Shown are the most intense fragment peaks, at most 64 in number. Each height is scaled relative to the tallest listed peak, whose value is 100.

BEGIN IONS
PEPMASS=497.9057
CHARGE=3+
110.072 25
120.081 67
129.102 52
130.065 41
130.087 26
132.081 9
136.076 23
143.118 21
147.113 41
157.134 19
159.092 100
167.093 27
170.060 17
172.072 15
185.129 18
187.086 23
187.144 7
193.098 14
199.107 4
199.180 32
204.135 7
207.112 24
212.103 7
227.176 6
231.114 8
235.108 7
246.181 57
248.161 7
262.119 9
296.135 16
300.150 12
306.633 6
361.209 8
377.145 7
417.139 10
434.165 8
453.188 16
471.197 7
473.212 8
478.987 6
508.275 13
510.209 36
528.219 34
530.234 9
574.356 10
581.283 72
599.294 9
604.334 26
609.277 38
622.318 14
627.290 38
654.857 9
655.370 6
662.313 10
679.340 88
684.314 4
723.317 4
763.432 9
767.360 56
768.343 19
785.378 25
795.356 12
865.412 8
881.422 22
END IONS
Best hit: (cam)-EFHGVWGNFDVK
Chance of being right: 0.30
Also possible: EFH(cam)GVWGNFDVK, 0.25; E(cam)FHGVWGNFDVK, 0.20
Too few site-determining ions to place the modification firmly.
Ion assignments for the first candidate: 110.072 H immonium, 120.081 F immonium, 129.102 y1-H2O, 130.087 y1-NH3, 147.113 y1, 159.092 W immonium, 172.072 int(GN), 246.181 y2, 262.119 int(NF), 361.209 y3, 377.145 int(NFD), 434.165 int(GNFD), 453.188 b3-H2O, 471.197 b3, 508.275 y4, 510.209 b4-H2O, 528.219 b4, 599.294 a5, 609.277 b5-H2O, 622.318 y5, 627.290 b5, 662.313 y6-NH3, 679.340 y6, 795.356 b6-H2O, 865.412 y7

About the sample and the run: The biological source of the sample is Flavobacterium johnsoniae. Experimental condition: strain: CJ1827 (streptomycin-resistant derivative of ATCC 17061); material: cell lysate; medium: Casitone Yeast Extract (CYE); extract: anti-GFP co-immunoprecipitation after DSSO cross-linking. Digestion enzyme: trypsin. Mass spectrometer used: Q Exactive Plus. Peaks come from MaxQuant's processed lists, in which most multiply charged fragments are given as 1+.